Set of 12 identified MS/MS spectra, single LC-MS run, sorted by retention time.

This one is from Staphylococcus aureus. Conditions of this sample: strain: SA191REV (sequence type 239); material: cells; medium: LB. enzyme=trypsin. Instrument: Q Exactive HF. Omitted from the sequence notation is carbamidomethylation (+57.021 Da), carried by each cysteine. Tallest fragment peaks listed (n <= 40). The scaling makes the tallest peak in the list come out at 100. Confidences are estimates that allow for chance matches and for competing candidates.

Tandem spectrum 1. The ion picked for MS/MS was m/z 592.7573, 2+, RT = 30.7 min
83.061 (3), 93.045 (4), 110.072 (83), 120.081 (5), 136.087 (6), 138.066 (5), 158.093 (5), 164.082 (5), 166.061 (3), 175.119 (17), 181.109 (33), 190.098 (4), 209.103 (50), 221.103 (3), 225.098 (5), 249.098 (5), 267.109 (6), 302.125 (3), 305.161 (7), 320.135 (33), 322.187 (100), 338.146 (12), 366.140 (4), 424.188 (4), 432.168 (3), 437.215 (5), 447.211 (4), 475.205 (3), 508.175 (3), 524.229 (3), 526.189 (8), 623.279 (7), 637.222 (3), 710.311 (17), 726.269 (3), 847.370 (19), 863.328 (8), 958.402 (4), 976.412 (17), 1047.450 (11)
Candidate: HAEHSGEDFR, secure
Calculated monoisotopic mass: 1183.5006 Da
Error: -0.5 ppm
Bond coverage: 8 of 9
Observed mass: 1183.500 Da
Fragment assignments: y2+ at 322.187 | imm. H at 110.072 | b2+ at 209.103 | b3-H2O+ at 320.135 | a2+ at 181.109 | y7+ at 847.370 | y8+ at 976.412 | y6+ at 710.311 | y1+ at 175.119 | b3+ at 338.146 | y9+ at 1047.450 | b8+ at 863.328 | y2-NH3+ at 305.161 | y5+ at 623.279 | int(EH) at 267.109 | imm. F at 120.081 | int(EH-H2O) at 249.098 | y1-NH3+ at 158.093 | int(HS) at 225.098 | y3+ at 437.215 | y8-H2O+ at 958.402 | a4+ at 447.211 | y7++ at 424.188 | b8++ at 432.168 | y9++ at 524.229 | b4+ at 475.205

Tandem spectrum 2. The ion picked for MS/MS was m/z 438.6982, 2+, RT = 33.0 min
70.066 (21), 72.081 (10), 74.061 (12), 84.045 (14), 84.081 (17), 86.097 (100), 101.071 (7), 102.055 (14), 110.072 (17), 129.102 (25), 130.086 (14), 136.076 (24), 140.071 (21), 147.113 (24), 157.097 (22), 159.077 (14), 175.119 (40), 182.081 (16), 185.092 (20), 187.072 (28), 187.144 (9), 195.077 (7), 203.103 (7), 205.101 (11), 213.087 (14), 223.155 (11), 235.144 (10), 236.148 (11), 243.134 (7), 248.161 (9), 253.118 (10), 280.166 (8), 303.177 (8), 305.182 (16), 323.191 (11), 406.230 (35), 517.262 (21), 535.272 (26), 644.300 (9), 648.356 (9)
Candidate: TMPDEQR, probable
Calculated monoisotopic mass: 875.3807 Da
Error: +1.3 ppm
Bond coverage: 3 of 6
Observed mass: 875.382 Da
Fragment assignments: y1+ at 175.119 | imm. P at 70.066 | imm. E at 102.055 | imm. E-H2O at 84.045 | a1+ at 74.061 | a2+ at 205.101 | y5+ at 644.300 | y2+ at 303.177 | imm. Q at 101.071

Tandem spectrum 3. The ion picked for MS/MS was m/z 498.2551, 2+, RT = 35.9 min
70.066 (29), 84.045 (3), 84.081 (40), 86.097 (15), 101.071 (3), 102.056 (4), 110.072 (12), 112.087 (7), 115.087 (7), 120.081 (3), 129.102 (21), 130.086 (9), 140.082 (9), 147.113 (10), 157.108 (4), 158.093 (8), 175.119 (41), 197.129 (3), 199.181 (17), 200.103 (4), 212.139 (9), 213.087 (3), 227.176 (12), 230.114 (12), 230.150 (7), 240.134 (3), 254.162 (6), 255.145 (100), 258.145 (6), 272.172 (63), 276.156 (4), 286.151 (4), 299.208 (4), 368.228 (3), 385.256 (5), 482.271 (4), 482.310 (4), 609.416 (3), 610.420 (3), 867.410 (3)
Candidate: KGLEYEEK, probable
Calculated monoisotopic mass: 994.4971 Da
Error: -1.5 ppm
Bond coverage: 4 of 7
Observed mass: 994.496 Da
Fragment assignments: imm. K-NH3 at 84.081 | y1-H2O+ at 129.102 | imm. L/I at 86.097 | y1+ at 147.113 | y1-NH3+ at 130.086 | y2-H2O+ at 258.145 | imm. E at 102.056 | b3+ at 299.208 | y2+ at 276.156 | imm. E-H2O at 84.045 | y7+ at 867.410

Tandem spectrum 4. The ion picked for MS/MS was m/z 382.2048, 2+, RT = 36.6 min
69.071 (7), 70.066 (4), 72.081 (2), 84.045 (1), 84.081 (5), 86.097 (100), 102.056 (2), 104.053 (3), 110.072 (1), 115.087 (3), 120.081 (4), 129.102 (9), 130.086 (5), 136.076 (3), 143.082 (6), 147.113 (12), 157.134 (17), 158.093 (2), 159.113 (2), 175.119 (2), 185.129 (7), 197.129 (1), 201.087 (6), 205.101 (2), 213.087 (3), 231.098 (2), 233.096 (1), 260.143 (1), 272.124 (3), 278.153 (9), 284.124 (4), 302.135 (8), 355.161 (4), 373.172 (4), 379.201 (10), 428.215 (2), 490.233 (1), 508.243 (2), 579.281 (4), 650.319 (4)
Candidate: IAAETMK, secure
Calculated monoisotopic mass: 762.3946 Da
Error: +0.6 ppm
Bond coverage: 6 of 6
Observed mass: 762.395 Da
Fragment assignments: imm. L/I at 86.097 | a2+ at 157.134 | y1+ at 147.113 | y3+ at 379.201 | y2+ at 278.153 | y1-H2O+ at 129.102 | int(AET) at 302.135 | b2+ at 185.129 | int(AA) at 143.082 | int(AE) at 201.087 | y1-NH3+ at 130.086 | imm. K-NH3 at 84.081 | y5+ at 579.281 | int(AAET) at 373.172 | y6+ at 650.319 | int(AET-H2O) at 284.124 | int(AA-CO) at 115.087 | int(AAE) at 272.124 | imm. M at 104.053 | int(ET-H2O) at 213.087 | int(TM-CO) at 205.101 | y4+ at 508.243 | imm. E at 102.056 | int(ET) at 231.098 | y4-H2O+ at 490.233 | imm. E-H2O at 84.045 | y2-H2O+ at 260.143 | int(TM) at 233.096

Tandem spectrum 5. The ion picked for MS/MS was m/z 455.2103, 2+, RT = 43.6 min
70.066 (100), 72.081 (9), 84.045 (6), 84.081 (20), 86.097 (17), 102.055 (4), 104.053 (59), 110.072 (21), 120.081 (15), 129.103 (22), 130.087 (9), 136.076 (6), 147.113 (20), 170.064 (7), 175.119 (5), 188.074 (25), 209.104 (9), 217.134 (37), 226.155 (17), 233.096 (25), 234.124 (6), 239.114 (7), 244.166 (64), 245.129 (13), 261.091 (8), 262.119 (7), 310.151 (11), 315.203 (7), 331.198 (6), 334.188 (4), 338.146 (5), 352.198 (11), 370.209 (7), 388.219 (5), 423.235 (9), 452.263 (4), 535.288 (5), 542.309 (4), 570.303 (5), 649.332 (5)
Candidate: MENFGSPK, secure
Calculated monoisotopic mass: 908.4062 Da
Error: -0.2 ppm
Bond coverage: 6 of 7
Observed mass: 908.406 Da
Fragment assignments: imm. P at 70.066 | y2+ at 244.166 | imm. M at 104.053 | a2+ at 233.096 | y1-H2O+ at 129.103 | imm. K-NH3 at 84.081 | y1+ at 147.113 | y2-H2O+ at 226.155 | imm. F at 120.081 | y1-NH3+ at 130.087 | b2+ at 261.091 | int(NF) at 262.119 | y4-H2O+ at 370.209 | y3+ at 331.198 | imm. E-H2O at 84.045 | int(NF-CO) at 234.124 | y5+ at 535.288 | y6+ at 649.332 | y4+ at 388.219 | imm. E at 102.055

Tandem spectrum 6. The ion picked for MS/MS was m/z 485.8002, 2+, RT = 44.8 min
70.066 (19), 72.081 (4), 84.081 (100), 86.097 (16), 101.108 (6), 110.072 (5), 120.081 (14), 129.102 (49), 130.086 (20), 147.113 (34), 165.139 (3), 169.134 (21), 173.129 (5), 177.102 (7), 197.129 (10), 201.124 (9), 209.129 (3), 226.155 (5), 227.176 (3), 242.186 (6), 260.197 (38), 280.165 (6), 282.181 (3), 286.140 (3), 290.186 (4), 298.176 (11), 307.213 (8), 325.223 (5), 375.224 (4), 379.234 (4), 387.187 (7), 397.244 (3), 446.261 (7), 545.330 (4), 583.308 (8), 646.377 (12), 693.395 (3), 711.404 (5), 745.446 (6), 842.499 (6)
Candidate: KPVTVADLK, secure
Calculated monoisotopic mass: 969.5859 Da
Error: -0.0 ppm
Bond coverage: 8 of 8
Observed mass: 969.586 Da
Fragment assignments: imm. K-NH3 at 84.081 | y1-H2O+ at 129.102 | y2+ at 260.197 | y1+ at 147.113 | int(PV-CO) at 169.134 | y1-NH3+ at 130.086 | imm. P at 70.066 | imm. L/I at 86.097 | y6+ at 646.377 | int(PVT) at 298.176 | int(PV) at 197.129 | int(VT) at 201.124 | int(PVTVAD) at 583.308 | b3-H2O+ at 307.213 | int(TVAD) at 387.187 | y4+ at 446.261 | a1+ at 101.108 | y8+ at 842.499 | int(PVT-H2O) at 280.165 | y7+ at 745.446 | y2-H2O+ at 242.186 | b3+ at 325.223 | int(VT-CO) at 173.129 | b2+ at 226.155 | b7+ at 711.404 | y5+ at 545.330 | y3+ at 375.224 | imm. V at 72.081 | int(VAD) at 286.140 | b2-NH3+ at 209.129 | int(PVTV) at 397.244 | b7-H2O+ at 693.395

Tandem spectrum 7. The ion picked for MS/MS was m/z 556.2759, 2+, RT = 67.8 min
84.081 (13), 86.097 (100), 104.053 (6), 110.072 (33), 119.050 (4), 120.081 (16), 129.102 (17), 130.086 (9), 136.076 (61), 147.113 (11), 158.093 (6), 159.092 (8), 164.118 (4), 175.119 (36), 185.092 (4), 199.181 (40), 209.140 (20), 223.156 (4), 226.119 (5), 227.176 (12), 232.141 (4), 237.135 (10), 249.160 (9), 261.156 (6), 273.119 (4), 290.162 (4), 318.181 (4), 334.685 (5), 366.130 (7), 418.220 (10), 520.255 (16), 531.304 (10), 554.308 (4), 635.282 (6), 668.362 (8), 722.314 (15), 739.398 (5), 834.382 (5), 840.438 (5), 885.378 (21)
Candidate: LLYSDMVDR, secure
Calculated monoisotopic mass: 1110.5379 Da
Error: -0.6 ppm
Bond coverage: 5 of 8
Observed mass: 1110.537 Da
Fragment assignments: imm. L/I at 86.097 | imm. Y at 136.076 | a2+ at 199.181 | y1+ at 175.119 | y7+ at 885.378 | y4+ at 520.255 | y6+ at 722.314 | b2+ at 227.176 | int(YSD) at 366.130 | y1-NH3+ at 158.093 | imm. M at 104.053 | y5+ at 635.282 | y2-NH3+ at 273.119

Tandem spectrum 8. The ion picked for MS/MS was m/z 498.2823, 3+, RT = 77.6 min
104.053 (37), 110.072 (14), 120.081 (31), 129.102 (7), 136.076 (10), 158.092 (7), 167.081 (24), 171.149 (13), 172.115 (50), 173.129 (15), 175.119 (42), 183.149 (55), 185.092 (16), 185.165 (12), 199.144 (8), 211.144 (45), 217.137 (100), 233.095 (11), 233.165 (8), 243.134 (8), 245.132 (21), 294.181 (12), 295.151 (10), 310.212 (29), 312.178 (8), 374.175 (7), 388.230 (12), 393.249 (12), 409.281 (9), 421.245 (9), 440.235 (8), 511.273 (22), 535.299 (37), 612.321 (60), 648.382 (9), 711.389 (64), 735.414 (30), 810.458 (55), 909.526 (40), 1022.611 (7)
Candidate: MLEPIVVVTAQHR, secure
Calculated monoisotopic mass: 1491.8232 Da
Error: +1.3 ppm
Bond coverage: 11 of 12
Observed mass: 1491.825 Da
Fragment assignments: a2+ at 217.137 | y6+ at 711.389 | y5+ at 612.321 | int(PI-CO) at 183.149 | y7+ at 810.458 | int(PI) at 211.144 | y1+ at 175.119 | y8+ at 909.526 | imm. M at 104.053 | int(PIV) at 310.212 | y4+ at 511.273 | b2+ at 245.132 | imm. H at 110.072 | int(VV-CO) at 171.149 | y2-NH3+ at 295.151 | int(PIVV) at 409.281 | y2+ at 312.178 | y3+ at 440.235 | int(VV) at 199.144 | int(LE) at 243.134 | b3+ at 374.175 | y1-NH3+ at 158.092 | y9+ at 1022.611
Likely interfering peptide: EMSLFNVR, charge 2, m/z 498.25; its peaks: y3+ at 388.230 | y4+ at 535.299 | y5+ at 648.382 | y6+ at 735.414

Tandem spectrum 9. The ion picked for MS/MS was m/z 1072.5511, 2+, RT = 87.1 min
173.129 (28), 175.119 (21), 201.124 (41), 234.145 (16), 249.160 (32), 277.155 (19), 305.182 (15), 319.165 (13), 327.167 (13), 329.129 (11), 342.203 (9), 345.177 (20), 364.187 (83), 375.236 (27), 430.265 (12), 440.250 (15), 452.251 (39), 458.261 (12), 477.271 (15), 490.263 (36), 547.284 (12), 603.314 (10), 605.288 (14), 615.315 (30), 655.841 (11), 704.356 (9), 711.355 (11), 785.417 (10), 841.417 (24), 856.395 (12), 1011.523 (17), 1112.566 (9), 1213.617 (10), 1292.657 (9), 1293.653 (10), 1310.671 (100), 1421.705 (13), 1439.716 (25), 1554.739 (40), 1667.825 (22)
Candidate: SIYILDEPTTGLHVDDISR, secure
Calculated monoisotopic mass: 2143.0797 Da
Error: +3.7 ppm
Bond coverage: 15 of 18
Observed mass: 2143.088 Da
Fragment assignments: y12+ at 1310.671 | b3+ at 364.187 | b2+ at 201.124 | y14+ at 1554.739 | y4+ at 490.263 | int(IY-CO) at 249.160 | a2+ at 173.129 | y3+ at 375.236 | y13+ at 1439.716 | y7+ at 841.417 | y15+ at 1667.825 | y1+ at 175.119 | int(IY) at 277.155 | y9+ at 1011.523 | b4+ at 477.271 | y5+ at 605.288 | y13-H2O+ at 1421.705 | y12++ at 655.841 | y13-H2O++ at 711.355 | y12-NH3+ at 1293.653 | y11+ at 1213.617 | y12-H2O+ at 1292.657 | y6+ at 704.356 | y10+ at 1112.566 | int(ILD) at 342.203

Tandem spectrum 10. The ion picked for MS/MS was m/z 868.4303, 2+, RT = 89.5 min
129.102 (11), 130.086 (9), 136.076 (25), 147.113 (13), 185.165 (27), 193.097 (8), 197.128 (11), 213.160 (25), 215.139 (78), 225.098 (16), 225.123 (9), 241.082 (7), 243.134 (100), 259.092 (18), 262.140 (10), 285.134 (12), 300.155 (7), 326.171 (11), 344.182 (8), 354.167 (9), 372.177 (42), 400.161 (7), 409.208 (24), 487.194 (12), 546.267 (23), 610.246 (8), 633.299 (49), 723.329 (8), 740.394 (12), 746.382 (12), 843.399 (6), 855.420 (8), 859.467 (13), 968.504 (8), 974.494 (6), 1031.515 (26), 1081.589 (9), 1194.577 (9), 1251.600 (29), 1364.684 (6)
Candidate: LEELGYGDLISHFDK, secure
Calculated monoisotopic mass: 1734.8465 Da
Error: -0.2 ppm
Bond coverage: 13 of 14
Observed mass: 1734.846 Da
Fragment assignments: b2+ at 243.134 | a2+ at 215.139 | y5+ at 633.299 | b3+ at 372.177 | y11+ at 1251.600 | y9+ at 1031.515 | imm. Y at 136.076 | y3+ at 409.208 | y4+ at 546.267 | int(EE) at 259.092 | int(SH) at 225.098 | y7+ at 859.467 | y1+ at 147.113 | int(SHFD) at 487.194 | y6+ at 746.382 | int(HF) at 285.134 | y1-H2O+ at 129.102 | y2+ at 262.140 | y10+ at 1194.577 | b2-H2O+ at 225.123 | y1-NH3+ at 130.086 | b3-H2O+ at 354.167 | a3+ at 344.182 | int(ELG) at 300.155 | int(EE-H2O) at 241.082 | int(HFD) at 400.161 | y12+ at 1364.684 | y8+ at 974.494
Likely interfering peptide: VIIETVLLDHDEIVK, charge 2, m/z 868.50; its peaks: b2+ at 213.160 | y6+ at 740.394 | y7+ at 855.420 | y8+ at 968.504 | y9+ at 1081.589

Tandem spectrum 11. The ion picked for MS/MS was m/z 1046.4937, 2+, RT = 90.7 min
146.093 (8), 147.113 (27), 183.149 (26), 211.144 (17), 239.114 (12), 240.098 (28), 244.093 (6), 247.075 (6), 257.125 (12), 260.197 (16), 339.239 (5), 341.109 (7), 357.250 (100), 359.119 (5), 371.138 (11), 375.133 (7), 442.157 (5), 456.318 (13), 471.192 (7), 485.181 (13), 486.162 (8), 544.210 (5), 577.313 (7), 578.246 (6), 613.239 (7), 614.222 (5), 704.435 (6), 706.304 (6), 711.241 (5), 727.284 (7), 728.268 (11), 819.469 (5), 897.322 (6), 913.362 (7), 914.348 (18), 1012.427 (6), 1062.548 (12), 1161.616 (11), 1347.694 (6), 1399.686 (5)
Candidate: QQMDQNWVQDDTFVPLK, secure
Calculated monoisotopic mass: 2090.9731 Da
Error: -0.1 ppm
Bond coverage: 10 of 16
Observed mass: 2090.973 Da
Fragment assignments: y3+ at 357.250 | b2-NH3+ at 240.098 | y1+ at 147.113 | int(PL-CO) at 183.149 | b7-NH3+ at 914.348 | int(PL) at 211.144 | y2+ at 260.197 | y4+ at 456.318 | b4-H2O+ at 485.181 | b2-H2O+ at 239.114 | y9+ at 1062.548 | b2+ at 257.125 | b6-NH3+ at 728.268 | y10+ at 1161.616 | b3-NH3+ at 371.138 | b4-NH3+ at 486.162 | b7-H2O+ at 913.362 | b5-H2O+ at 613.239 | b6-H2O+ at 727.284 | int(QMD) at 375.133 | int(MD) at 247.075 | y11+ at 1347.694 | int(DQ) at 244.093 | b8-H2O+ at 1012.427 | y6+ at 704.435 | int(QDD) at 359.119 | y7+ at 819.469 | b5-NH3+ at 614.222 | y3-H2O+ at 339.239

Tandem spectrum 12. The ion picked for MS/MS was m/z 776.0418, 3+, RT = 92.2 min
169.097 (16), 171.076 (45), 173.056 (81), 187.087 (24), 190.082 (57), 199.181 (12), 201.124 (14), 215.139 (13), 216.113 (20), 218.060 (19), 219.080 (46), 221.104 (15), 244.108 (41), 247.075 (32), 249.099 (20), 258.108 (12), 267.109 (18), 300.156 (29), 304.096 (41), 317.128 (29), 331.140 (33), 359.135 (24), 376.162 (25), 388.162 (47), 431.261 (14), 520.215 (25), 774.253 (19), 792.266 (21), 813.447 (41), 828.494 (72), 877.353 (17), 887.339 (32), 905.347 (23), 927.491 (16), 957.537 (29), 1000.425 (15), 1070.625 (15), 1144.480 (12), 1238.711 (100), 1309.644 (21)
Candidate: DMGAELGVMISASHNPVADNGIK, probable
Calculated monoisotopic mass: 2325.1093 Da
Error: -2.5 ppm
Bond coverage: 6 of 22
Observed mass: 2325.104 Da
Fragment assignments: a2+ at 219.080 | y8+ at 813.447 | b3+ at 304.096 | b2+ at 247.075 | int(ELG) at 300.156 | y13+ at 1309.644 | y9+ at 927.491 | y4+ at 431.261 | int(GAE) at 258.108